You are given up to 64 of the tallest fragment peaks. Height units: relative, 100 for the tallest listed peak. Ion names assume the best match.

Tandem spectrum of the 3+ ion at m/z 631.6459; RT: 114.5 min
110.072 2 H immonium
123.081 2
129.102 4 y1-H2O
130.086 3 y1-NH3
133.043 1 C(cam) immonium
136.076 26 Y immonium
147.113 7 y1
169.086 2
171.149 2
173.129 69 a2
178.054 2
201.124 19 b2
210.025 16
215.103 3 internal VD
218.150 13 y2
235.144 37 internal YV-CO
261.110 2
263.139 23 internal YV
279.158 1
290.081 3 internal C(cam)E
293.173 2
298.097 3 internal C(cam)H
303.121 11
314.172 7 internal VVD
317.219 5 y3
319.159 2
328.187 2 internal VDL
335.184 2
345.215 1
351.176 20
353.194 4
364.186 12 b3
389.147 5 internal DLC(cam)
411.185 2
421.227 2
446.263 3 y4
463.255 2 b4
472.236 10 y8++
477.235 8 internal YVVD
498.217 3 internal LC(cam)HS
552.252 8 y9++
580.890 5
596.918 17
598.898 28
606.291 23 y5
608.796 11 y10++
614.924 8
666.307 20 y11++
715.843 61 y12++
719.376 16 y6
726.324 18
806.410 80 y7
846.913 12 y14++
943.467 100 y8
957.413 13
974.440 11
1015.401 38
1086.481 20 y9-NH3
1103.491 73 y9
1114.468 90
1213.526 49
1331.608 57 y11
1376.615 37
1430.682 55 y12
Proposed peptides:
1. SIYVVDLC(cam)HSLC(cam)EVAK [secure]
Formula: C82H133N21O26S2
Calculated monoisotopic mass: 1891.9172 Da
Mass error: -0.7 ppm
Share of listed intensity explained: 68%
Bond coverage: 14 of 15
Protein: Betaine lipid synthase (BTA1, Q6DN05)
Protein's organism: Chlamydomonas reinhardtii
Order not fixed by the main ion series: S1-I2

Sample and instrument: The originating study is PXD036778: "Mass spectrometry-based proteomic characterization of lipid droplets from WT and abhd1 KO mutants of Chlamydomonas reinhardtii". Derived from Chlamydomonas reinhardtii. Recorded for this sample: material: isolated lipid droplets; treatment: nitrogen starvation; genotype: abhd1-2 knockout. Protein cleavage by trypsin. The mass spectrometer was Q Exactive HF.